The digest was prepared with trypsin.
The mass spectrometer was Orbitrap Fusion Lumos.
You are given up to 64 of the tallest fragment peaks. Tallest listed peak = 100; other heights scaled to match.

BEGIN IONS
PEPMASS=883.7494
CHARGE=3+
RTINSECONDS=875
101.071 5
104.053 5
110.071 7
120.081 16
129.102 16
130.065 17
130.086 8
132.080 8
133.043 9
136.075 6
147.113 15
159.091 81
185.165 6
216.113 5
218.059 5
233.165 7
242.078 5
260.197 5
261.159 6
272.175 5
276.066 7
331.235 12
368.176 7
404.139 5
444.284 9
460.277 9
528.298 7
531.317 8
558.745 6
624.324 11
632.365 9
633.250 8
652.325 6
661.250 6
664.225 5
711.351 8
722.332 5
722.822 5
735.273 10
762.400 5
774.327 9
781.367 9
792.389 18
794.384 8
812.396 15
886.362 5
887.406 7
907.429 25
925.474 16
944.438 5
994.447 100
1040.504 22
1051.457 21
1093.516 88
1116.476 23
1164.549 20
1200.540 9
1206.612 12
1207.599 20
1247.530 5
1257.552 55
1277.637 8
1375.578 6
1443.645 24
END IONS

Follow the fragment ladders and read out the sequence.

Given a precursor m/z of 883.7494 and a charge of 3+, the neutral mass equals 2648.226 Da.

Reading from the C-terminal end, the y series starts at water plus a proton (19.018):
y1 147.113: +128.095 = K
y2 260.197: +113.084 = L/I
y3 331.235: +71.038 = A
y4 460.277: +129.042 = E
y5 531.317: +71.040 = A
y6 632.365: +101.048 = T
y7 792.389: +160.024 = C(+57.02)
y8 907.429: +115.040 = D
y9 994.447: +87.018 = S
y10 1093.516: +99.069 = V
y11 1206.612: +113.096 = L/I
Subtract the last y ion from the whole peptide (MH+): 1442.62 = unidentified residues

From the N-terminus, the b series, with one proton (1.007) as its origin:
b 624.324: +623.317 = unidentified residues
b 711.351: +87.027 = S
b 812.396: +101.045 = T
b 925.474: +113.078 = L/I
b 1040.504: +115.030 = D
b 1200.540: +160.036 = C(+57.02)
b 1257.552: +57.012 = G
b 1443.645: +186.093 = W

So far the sequence reads [623.317 Da]STLDC(cam)GWLVSDC(cam)TAEALK, with masses in place of the unread parts. L stands for leucine or isoleucine, which have the same mass.

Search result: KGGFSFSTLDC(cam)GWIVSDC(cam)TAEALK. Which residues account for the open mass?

Gap 623.317 -> KGGFSF (623.307)
Total: 2648.225 Da calculated, 2648.226 Da from the precursor.

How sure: near certain
Ions assigned:
| m/z | ion |
|---|---|
| 994.447 | y9+ |
| 1093.516 | y10+ |
| 159.091 | imm W |
| 1257.552 | b12+ |
| 907.429 | y8+ |
| 1443.645 | b13+ |
| 1040.504 | b10+ |
| 1051.457 | b19-NH3++ |
| 792.389 | y7+ |
| 925.474 | b9+ |
| 120.081 | imm F |
| 129.102 | y1-H2O+ |
| 812.396 | b8+ |
| 147.113 | y1+ |
| 1206.612 | y11+ |
| 331.235 | y3+ |
| 624.324 | b6+ |
| 460.277 | y4+ |
| 1200.540 | b11+ |
| 632.365 | y6+ |
| 133.043 | imm C(cam) |
| 130.086 | y1-NH3+ |
| 711.351 | b7+ |
| 794.384 | b8-H2O+ |
| 531.317 | y5+ |
| 276.066 | int(DC(cam)) |
| 260.197 | y2+ |
| 218.059 | int(C(cam)G) |
| 404.139 | int(C(cam)GW) |
| 722.332 | b13++ |